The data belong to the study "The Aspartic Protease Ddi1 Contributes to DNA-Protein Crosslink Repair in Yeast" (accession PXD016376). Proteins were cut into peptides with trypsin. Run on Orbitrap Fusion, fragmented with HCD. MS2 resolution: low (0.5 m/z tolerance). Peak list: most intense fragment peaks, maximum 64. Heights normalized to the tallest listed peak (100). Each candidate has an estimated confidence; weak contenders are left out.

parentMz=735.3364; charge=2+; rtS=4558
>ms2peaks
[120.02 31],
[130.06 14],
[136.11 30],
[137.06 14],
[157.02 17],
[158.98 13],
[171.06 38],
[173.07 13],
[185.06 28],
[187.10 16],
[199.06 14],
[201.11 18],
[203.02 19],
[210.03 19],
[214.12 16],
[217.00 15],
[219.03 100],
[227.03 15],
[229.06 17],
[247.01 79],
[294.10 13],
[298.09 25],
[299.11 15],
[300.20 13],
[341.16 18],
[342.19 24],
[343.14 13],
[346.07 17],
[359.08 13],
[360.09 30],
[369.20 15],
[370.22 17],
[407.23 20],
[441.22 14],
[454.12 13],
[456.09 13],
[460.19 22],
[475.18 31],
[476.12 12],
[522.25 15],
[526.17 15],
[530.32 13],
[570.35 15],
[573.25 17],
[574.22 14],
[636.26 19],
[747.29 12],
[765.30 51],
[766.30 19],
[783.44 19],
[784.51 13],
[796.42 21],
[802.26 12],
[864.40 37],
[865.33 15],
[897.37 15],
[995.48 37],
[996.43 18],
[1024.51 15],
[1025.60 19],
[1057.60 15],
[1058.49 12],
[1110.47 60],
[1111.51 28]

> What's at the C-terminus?
K = lysine.

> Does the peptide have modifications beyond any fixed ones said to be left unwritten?
Nope.

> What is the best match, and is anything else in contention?
* DMLDMVENDLFK (99%)

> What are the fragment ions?
294.10 y2
407.23 y3
522.25 y4
636.26 y5
765.30 y6
864.40 y7
995.48 y8
1110.47 y9
247.01 b2
360.09 b3
475.18 b4
130.06 y1-NH3
747.29 y6-H2O
229.06 b2-H2O
342.19 b3-H2O
219.03 a2
120.02 imm F
476.12 b4 iso1
766.30 y6 iso1
865.33 y7 iso1
996.43 y8 iso1
1111.51 y9 iso1

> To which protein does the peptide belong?
TATA-binding protein-associated factor MOT1 (MOT1, P32333), residues 1657 to 1668.

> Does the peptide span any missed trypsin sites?
None were missed.

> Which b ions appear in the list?
b2, b3 and b4.